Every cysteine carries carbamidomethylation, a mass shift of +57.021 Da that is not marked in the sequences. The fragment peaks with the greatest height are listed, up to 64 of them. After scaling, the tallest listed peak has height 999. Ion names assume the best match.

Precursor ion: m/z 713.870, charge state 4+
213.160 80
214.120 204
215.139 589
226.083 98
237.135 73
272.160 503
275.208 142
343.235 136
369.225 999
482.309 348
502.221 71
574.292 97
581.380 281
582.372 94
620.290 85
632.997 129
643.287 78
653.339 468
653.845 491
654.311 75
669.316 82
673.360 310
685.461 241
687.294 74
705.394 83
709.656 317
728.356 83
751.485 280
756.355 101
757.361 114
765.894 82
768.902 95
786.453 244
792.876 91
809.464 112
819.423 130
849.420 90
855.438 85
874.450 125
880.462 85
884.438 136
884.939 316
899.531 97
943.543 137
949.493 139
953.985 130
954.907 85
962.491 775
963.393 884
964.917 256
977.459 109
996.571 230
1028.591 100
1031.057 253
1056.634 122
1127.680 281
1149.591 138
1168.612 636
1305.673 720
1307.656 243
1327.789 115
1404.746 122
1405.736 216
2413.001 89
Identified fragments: 369.225 y3, 482.309 y4, 581.380 y5, 751.485 y7, 996.571 y9, 1168.612 y11, 1305.673 y12, 653.339 y12++, 1404.746 y13, 884.438 y16++, 962.491 y18++, 953.985 y18-NH3++, 765.894 b14-NH3++, 977.459 b18-NH3++, 272.160 internal GLT, 653.845 y12++ isotope
ID: WGLTTRTIGVMTMVHGDNMGLVLPPR
Probability correct: 90%
PTMs: none; Formula: C125H206N36O34S3; Calculated monoisotopic mass: 2851.4659 Da; Explained intensity: 44%; From protein: Bifunctional glutamate/proline--tRNA ligase (EPRS1, P07814); Position in protein: 1273-1298; Residues whose order the peaks leave open: W1-I8, G9-V10, M11-M13, G16-D17, N18-M19, G20-L21, P24-R26

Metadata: Material from Homo sapiens was analysed. Conditions of this sample: material: colon mucosa biopsy (sigmoid); clinical group: healthy control; method: nanoLC C18, Q Exactive Plus, positive DDA, label-free. For these spectra the fragmentation method was HCD.